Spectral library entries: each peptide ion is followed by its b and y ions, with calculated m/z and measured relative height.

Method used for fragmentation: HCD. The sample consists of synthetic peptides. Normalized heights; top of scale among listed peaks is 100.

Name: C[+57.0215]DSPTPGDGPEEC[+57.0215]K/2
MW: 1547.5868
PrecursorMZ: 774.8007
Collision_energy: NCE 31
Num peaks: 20
147.113 2 y1
276.065 30 b2
307.143 11 y2
363.097 44 b3
436.186 4 y3
460.150 3 b4
494.706 22 y9++
545.229 3 y10++
561.197 9 b5
565.229 1 y4
593.756 6 y11++
637.272 5 y12++
662.281 5 y5
719.303 29 y6
834.330 5 y7
891.351 10 y8
988.404 100 y9
1089.452 8 y10
1186.505 25 y11
1273.536 7 y12

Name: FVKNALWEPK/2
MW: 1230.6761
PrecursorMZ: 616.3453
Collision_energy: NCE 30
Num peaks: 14
147.113 18 y1
244.166 99 y2
247.144 25 b2
373.208 11 y3
489.282 27 b4
493.277 44 y8++
542.811 28 y9++
560.319 16 b5
672.372 30 y5
743.409 90 y6
859.482 8 b7
985.547 100 y8
988.525 19 b8
1084.615 9 y9

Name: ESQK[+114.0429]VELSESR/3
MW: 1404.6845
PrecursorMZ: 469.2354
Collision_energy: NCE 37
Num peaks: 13
175.119 21 y1
217.082 12 b2
239.616 2 y4++
262.151 77 y2
294.143 2 b4++
345.140 2 b3
391.194 23 y3
478.226 100 y4
587.278 3 b4
591.310 61 y5
686.347 1 b5
720.352 36 y6
819.421 9 y7

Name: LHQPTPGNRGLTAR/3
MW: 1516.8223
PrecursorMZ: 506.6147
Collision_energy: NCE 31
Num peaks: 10
175.119 3 y1
251.150 40 b2
379.209 18 b3
471.267 5 y9++
501.267 4 b9++
521.791 2 y10++
529.778 2 b10++
570.318 100 y11++
634.347 63 y12++
702.876 1 y13++

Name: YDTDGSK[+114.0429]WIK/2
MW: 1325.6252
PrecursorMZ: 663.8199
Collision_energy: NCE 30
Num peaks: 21
147.113 47 y1
260.197 19 y2
279.098 100 b2
380.145 14 b3
416.737 5 y6++
446.276 26 y3
474.251 6 y7++
495.172 9 b4
524.775 34 y8++
552.194 2 b5
582.288 11 y9++
639.226 2 b6
688.414 17 y4
775.446 22 y5
832.468 84 y6
881.364 3 b7
947.495 64 y7
1048.542 89 y8
1067.443 6 b8
1163.569 44 y9
1180.527 5 b9

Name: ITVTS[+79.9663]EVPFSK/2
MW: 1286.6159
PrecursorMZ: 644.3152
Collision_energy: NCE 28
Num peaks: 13
147.113 41 y1
215.139 45 b2
234.145 13 y2
478.266 100 y4
487.715 11 y8++
537.249 11 y9++
577.334 10 y5
706.377 10 y6
810.365 7 b7
873.375 19 y7
974.423 24 y8
1073.491 28 y9
1174.539 14 y10

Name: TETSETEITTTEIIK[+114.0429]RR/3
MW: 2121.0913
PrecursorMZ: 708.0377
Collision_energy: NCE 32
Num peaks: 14
175.119 6 y1
231.098 29 b2
332.145 4 b3
419.177 1 b4
548.220 2 b5
565.836 2 y8++
616.359 10 y9++
672.902 16 y10++
737.423 16 y11++
787.947 43 y12++
852.468 26 y13++
895.984 50 y14++
946.508 100 y15++
1011.029 3 y16++

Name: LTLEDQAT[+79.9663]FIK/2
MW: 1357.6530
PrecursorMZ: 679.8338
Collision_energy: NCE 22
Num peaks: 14
147.113 32 y1
215.139 66 b2
260.197 16 y2
407.265 15 y3
457.266 28 b4
572.768 99 y9++
588.279 25 y4
623.292 47 y10++
771.388 17 b7
787.375 13 y6
902.402 81 y7
1031.444 75 y8
1144.529 100 y9
1245.576 14 y10

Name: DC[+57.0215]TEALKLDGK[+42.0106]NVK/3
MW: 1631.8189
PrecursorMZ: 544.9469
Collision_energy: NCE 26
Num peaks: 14
147.113 2 y1
276.065 15 b2
377.113 1 b3
408.235 1 y7++
472.282 8 y8++
528.824 7 y9++
564.343 23 y10++
587.351 5 y5
628.864 33 y11++
679.388 100 y12++
702.378 9 y6
759.403 3 y13++
815.462 9 y7
943.557 3 y8